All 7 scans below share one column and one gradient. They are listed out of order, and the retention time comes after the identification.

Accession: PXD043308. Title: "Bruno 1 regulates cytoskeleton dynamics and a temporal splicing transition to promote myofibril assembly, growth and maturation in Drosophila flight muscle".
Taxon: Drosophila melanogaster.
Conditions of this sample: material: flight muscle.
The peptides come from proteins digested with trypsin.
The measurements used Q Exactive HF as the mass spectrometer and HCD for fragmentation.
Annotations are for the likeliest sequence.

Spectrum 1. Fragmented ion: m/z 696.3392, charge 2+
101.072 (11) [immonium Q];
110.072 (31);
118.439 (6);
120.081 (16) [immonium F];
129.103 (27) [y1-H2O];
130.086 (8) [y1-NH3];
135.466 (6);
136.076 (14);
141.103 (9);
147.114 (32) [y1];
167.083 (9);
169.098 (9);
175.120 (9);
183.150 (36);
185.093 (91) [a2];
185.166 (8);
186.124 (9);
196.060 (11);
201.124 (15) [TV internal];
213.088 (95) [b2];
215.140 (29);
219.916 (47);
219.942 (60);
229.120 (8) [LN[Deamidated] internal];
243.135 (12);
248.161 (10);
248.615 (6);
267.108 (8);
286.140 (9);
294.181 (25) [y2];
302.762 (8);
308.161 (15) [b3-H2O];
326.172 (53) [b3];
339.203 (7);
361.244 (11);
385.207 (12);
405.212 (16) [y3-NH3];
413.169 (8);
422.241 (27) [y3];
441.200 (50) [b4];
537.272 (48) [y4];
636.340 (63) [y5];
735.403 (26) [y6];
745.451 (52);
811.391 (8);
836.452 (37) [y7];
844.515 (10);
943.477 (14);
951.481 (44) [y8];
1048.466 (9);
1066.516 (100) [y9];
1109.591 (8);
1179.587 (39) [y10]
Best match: DPLN[Deamidated]DTVVDQFK
ID confidence: near certain, 99%
RT (min): 59.9

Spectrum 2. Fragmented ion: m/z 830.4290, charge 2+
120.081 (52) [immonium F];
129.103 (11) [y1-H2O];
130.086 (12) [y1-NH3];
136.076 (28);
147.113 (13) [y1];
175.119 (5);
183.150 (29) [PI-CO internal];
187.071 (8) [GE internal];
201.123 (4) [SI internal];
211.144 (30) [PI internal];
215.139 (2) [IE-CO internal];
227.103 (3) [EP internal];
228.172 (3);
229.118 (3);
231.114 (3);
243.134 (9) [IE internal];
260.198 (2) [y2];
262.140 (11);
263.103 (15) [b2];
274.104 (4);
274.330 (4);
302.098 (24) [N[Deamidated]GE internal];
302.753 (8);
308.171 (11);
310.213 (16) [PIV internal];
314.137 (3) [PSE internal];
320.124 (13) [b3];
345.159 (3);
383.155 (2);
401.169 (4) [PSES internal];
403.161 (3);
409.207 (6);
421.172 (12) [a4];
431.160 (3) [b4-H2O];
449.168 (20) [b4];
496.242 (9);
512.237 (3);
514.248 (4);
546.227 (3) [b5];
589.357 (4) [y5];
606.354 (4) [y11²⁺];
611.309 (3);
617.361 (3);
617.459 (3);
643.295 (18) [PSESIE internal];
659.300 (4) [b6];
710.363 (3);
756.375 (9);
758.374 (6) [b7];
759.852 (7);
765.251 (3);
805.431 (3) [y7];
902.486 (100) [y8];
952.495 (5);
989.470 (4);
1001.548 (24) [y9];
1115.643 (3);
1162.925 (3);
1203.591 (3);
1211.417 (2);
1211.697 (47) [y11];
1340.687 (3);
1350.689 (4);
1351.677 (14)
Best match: FN[Deamidated]GEPIVPSESIEIK
ID confidence: near certain, 98%
RT (min): 58.7

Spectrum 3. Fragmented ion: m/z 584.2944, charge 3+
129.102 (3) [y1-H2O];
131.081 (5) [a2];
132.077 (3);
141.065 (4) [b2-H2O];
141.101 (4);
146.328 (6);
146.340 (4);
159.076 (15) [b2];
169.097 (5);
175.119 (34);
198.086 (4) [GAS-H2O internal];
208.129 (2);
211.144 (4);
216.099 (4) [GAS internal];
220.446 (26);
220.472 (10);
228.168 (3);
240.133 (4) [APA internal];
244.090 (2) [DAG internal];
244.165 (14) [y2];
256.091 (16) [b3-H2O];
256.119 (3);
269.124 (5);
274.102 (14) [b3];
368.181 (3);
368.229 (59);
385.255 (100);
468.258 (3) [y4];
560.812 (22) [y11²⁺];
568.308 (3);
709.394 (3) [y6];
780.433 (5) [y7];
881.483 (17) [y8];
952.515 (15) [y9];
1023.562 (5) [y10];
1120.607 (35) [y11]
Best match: ASDAGASAPAATAQISHPK
ID confidence: near certain, 99%
RT (min): 35.4

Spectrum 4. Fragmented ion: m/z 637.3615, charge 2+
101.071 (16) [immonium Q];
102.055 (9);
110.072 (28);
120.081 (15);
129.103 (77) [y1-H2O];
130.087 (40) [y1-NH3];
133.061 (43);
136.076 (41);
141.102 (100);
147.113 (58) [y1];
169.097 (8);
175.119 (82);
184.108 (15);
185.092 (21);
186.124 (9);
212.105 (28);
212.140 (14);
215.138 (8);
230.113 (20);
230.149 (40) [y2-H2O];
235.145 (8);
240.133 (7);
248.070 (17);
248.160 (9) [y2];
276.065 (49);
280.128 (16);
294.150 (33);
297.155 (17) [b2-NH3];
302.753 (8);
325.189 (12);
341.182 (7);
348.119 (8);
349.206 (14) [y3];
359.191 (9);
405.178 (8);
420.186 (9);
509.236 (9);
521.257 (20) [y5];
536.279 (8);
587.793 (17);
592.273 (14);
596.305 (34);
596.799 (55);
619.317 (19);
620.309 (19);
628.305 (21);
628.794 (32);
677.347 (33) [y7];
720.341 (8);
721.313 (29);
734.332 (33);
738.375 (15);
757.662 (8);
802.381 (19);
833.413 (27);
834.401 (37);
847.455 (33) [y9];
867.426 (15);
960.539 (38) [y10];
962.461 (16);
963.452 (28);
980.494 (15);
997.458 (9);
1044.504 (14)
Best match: K[Carbamidomethyl]QLGIGVGDTTK
ID confidence: very likely, 85%
Could also be: [Carbamidomethyl]-KQLGIGVGDTTK [long shot, 5%]
Same sequence; the site is what is uncertain.
RT (min): 34.4

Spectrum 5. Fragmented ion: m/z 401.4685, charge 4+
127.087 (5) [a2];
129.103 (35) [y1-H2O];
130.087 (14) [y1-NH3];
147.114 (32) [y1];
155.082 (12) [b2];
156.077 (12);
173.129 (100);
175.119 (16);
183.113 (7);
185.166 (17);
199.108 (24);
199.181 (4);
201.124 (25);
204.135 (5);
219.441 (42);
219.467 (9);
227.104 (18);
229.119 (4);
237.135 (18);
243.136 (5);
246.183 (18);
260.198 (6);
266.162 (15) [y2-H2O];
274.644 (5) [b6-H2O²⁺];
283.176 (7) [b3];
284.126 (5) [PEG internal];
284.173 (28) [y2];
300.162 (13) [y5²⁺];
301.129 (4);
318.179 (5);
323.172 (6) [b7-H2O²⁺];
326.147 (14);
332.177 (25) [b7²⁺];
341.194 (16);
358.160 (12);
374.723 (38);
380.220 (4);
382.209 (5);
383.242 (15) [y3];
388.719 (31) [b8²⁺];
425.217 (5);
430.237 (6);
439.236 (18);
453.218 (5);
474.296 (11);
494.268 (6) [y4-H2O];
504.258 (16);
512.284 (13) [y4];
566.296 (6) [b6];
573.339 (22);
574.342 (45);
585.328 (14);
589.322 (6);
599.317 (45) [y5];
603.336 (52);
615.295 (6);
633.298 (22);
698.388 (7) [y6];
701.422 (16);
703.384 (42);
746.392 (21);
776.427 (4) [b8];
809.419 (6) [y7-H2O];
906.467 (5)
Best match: PGKPEGPLEVSEVHK
ID confidence: near certain, 99%
RT (min): 36.1

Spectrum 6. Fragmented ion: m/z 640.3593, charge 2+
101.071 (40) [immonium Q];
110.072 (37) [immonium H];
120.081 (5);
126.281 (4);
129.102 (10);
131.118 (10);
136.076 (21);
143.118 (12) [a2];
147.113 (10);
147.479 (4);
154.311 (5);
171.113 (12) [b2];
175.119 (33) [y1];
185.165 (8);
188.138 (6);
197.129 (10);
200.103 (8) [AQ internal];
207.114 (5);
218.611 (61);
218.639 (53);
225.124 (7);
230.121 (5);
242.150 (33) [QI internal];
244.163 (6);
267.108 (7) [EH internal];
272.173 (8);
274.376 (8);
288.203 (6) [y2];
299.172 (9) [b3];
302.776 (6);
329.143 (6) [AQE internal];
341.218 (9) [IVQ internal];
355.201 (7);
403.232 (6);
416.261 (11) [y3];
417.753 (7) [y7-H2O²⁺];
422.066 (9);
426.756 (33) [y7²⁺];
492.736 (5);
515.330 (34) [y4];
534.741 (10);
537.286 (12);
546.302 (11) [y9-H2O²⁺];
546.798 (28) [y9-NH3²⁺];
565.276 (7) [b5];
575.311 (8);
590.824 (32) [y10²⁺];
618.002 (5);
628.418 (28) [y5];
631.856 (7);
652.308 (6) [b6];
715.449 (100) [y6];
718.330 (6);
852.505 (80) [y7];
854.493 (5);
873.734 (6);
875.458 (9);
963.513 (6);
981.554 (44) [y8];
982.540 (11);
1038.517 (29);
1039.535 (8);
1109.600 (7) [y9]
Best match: VAQEHSIVQIR
ID confidence: near certain, 99%
RT (min): 36.7

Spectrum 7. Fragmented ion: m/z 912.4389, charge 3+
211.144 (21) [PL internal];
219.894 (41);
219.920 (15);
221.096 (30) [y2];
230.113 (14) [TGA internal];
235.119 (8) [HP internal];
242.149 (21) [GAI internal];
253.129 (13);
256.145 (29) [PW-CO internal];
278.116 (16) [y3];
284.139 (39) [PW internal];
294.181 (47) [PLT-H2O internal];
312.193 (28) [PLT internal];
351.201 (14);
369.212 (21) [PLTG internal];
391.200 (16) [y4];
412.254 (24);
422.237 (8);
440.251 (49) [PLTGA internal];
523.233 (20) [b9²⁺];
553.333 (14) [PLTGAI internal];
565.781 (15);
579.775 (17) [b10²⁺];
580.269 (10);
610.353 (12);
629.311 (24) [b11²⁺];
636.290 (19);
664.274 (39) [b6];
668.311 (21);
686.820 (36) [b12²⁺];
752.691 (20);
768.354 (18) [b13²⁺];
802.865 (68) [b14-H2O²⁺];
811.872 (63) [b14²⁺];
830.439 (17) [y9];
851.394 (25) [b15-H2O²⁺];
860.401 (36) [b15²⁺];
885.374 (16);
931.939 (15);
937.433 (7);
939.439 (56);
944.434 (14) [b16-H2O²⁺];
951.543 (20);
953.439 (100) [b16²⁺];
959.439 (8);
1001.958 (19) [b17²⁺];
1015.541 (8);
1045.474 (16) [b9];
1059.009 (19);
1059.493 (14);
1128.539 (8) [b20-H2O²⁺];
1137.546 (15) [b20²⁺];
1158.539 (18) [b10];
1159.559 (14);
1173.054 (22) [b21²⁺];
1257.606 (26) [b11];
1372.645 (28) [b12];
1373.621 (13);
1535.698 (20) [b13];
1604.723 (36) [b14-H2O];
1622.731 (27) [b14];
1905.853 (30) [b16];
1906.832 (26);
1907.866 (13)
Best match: STHSNHPFHLVDYSPWPLTGAIGAM
ID confidence: near certain, 99%
RT (min): 69.5